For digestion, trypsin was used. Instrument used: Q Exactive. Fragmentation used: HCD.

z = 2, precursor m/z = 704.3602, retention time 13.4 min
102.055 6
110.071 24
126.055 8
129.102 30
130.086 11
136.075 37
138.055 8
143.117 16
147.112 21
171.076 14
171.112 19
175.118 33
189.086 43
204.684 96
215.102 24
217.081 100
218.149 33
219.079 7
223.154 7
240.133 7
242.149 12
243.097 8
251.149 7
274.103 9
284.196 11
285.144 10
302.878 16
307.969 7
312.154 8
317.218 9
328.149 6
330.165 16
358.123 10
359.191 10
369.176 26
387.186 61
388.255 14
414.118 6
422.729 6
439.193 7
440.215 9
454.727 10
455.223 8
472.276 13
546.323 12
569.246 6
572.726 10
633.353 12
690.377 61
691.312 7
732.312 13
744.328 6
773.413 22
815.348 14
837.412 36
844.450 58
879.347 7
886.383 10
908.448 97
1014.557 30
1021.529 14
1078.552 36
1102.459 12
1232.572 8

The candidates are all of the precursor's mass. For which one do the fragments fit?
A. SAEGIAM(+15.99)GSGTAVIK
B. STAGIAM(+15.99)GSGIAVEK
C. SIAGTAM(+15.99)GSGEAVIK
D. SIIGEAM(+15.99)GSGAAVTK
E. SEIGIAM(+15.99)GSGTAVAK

The peptide is SEIGIAM(+15.99)GSGTAVAK (E). Matched fragment ions of the b and y series: 1 for A, 2 for B, 1 for C, 7 for D and 15 for E.

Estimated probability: 99%
Peak labels:
147.112	y1
218.149	y2
317.218	y3
388.255	y4
546.323	y6
633.353	y7
690.377	y8
837.412	y9
908.448	y10
454.727	y10²⁺
1021.529	y11
1078.552	y12
217.081	b2
330.165	b3
387.186	b4
129.102	y1-H2O
130.086	y1-NH3
472.276	y5-NH3
773.413	y9-CH4SO
844.450	y10-CH4SO
422.729	y10-CH4SO²⁺
1014.557	y12-CH4SO
312.154	b3-H2O
369.176	b4-H2O
189.086	a2
359.191	a4
143.117	int IG-CO
171.112	int IG
219.079	int AM(+15.99)
242.149	int GIA
284.196	int IGI
102.055	immonium E